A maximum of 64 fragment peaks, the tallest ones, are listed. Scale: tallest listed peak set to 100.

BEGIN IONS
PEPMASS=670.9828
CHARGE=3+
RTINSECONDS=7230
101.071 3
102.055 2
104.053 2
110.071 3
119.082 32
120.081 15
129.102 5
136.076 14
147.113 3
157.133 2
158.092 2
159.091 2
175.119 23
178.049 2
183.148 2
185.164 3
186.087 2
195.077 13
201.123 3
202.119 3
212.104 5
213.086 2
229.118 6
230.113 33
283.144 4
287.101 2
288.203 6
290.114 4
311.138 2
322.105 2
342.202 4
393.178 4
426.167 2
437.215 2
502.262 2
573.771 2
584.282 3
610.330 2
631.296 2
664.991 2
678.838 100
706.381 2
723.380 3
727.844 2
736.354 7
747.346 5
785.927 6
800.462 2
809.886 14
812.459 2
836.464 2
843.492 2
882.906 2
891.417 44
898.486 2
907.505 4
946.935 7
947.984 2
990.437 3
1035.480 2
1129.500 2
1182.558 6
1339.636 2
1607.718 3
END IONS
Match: TQYFDPLRNEYFFDR
P(correct): 99%
Modifications: none; Theoretical neutral mass: 2009.9272 Da; Mass error: -0.3 ppm; Share of listed intensity explained: 69%; Measured neutral mass: 2009.927 Da; Residues the ladder does not order: T1-Q2, P6-L7, N9-E10, F13-D14
Matched peaks:
- immonium Q, 101.07
- immonium E, 102.06
- immonium F, 120.08
- immonium Y, 136.08
- y1-NH3, 158.09
- y1, 175.12
- a2, 202.12
- b2-H2O, 212.10
- b2-NH3, 213.09
- b2, 230.11
- int YF-CO, 283.14
- int YF, 311.14
- b3, 393.18
- int YFD, 426.17
- y3, 437.22
- y8^2+, 573.77
- y4, 584.28
- int PLRNE, 610.33
- y10^2+, 678.84
- y11-NH3^2+, 727.84
- y11^2+, 736.35
- y5, 747.35
- y12^2+, 809.89
- y13-NH3^2+, 882.91
- y13^2+, 891.42
- y14-NH3^2+, 946.94
- y7, 990.44
- y8-NH3, 1129.50
- y10-NH3, 1339.64

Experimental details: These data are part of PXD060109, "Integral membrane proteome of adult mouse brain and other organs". Sample from Mus musculus. Experimental condition: genotype: wild type; material: forebrain; extract: integral membrane fraction (carbonate-extracted); time: adult. The protein sample was treated with trypsin for digestion.